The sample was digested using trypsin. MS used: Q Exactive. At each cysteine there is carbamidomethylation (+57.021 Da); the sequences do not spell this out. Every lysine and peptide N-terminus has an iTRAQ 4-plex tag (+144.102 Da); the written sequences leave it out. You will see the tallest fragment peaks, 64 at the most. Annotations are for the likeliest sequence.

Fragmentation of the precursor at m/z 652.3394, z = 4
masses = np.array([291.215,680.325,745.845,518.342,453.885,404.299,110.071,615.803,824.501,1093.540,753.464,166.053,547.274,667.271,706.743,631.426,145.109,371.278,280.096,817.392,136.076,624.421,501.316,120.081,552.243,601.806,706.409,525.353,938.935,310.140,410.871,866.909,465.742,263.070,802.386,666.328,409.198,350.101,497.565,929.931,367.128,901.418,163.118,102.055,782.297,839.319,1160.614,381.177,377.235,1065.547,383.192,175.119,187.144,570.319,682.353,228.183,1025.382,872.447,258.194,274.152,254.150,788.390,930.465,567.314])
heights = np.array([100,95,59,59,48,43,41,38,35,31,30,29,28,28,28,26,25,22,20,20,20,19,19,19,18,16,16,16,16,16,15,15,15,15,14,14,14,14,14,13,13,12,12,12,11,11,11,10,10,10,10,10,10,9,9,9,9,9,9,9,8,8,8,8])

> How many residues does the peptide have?
It has 20 residues.

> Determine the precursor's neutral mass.
It comes to 2605.328 Da, via (m/z − 1.00728) × 4.

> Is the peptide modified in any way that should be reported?
Modifications to report: none.

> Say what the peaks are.
102.055 imm(E) | 110.071 imm(H) | 136.076 imm(Y) | 145.109 tag ion | 291.215 y1 | 404.299 y2 | 409.198 b6++ | 410.871 b9+++ | 453.885 b10+++ | 465.742 b7++ | 497.565 b11+++ | 501.316 y3-NH3 | 518.342 y3 | 547.274 b8++ | 615.803 b9++ | 631.426 y4 | 680.325 b10++ | 745.845 b11++ | 802.386 b12++ | 817.392 b6 | 866.909 b13++ | 901.418 b14-H2O++ | 929.931 b15-H2O++ | 938.935 b15++ | 1065.547 a8 | 1093.540 b8

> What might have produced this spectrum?
- TREGNDLYHEMIESGVINLK, probability 99%